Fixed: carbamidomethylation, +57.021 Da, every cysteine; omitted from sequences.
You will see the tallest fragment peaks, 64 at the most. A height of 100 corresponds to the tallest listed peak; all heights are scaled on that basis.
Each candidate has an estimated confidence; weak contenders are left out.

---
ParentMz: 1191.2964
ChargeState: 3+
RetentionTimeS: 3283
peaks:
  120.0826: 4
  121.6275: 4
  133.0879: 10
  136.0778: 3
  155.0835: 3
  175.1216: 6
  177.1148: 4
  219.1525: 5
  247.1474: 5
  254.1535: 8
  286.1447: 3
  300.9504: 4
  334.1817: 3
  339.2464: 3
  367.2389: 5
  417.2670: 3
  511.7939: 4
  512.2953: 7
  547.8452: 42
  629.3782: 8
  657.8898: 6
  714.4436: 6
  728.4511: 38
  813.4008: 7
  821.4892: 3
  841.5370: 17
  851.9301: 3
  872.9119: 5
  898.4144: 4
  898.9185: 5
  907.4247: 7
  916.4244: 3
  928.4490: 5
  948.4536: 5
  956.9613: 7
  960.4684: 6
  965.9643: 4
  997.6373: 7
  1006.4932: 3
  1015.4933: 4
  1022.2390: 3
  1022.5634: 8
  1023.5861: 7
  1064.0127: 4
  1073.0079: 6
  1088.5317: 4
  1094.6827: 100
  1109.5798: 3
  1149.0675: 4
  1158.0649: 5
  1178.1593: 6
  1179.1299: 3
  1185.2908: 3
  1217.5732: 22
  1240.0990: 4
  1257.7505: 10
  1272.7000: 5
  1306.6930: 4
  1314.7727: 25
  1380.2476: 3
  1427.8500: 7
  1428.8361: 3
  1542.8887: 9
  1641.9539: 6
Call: VFSSSPAHFGAEPNTNTSVVDLGYPGVLPTLNKR [99%]
Modified residues: none
Molecular formula: C160H247N43O50
Calculated mass: 3570.8107 Da
Precursor error: +15.9 ppm
Matched intensity: 81%
Bonds covered: 19 of 33
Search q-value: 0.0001
From protein: Aspartyl/glutamyl-tRNA(Asn/Gln) amidotransferase subunit B (gatB, A0A1D2LXJ6)
Residues: 21-54
Neutral mass: 3570.867 Da
Order not fixed by the main ion series: V1-F2, S4-H8, G10-A11, P13-T17, G26-V27, P29-L31, N32-K33
Fragment ions: 120.08 imm. F; 136.08 imm. Y; 155.08 internal PG; 175.12 y(1); 219.15 a(2); 247.15 b(2); 254.15 internal PGV; 286.14 internal DLG; 334.18 b(3); 367.24 internal PGVL; 417.27 y(3); 547.85 y(10)++; 629.38 y(11)++; 657.89 y(12)++; 728.45 y(6); 813.40 b(8); 821.49 y(15)++; 841.54 y(7); 872.91 b(17)++; 907.42 b(18)-H2O++; 916.42 b(18)++; 956.96 b(19)-H2O++; 960.47 b(9); 965.96 b(19)++; 997.64 y(9); 1006.49 b(20)-H2O++; 1015.49 b(20)++; 1064.01 b(21)-H2O++; 1073.01 b(21)++; 1088.53 b(11); 1094.68 y(10); 1149.07 b(23)-H2O++; 1158.06 b(23)++; 1178.16 y(22)++; 1185.29 precursor-H2O+++; 1217.57 b(12); 1257.75 y(11); 1306.69 y(25)++; 1314.77 y(12); 1380.25 y(26)++; 1427.85 y(13); 1542.89 y(14); 1641.95 y(15)

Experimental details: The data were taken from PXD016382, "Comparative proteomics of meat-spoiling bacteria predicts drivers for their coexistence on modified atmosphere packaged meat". Recorded for this sample: material: bacterial cells; medium: meat simulation medium; time: exponential growth phase. The digest was prepared with trypsin. Acquisition: HCD on Q Exactive HF-X.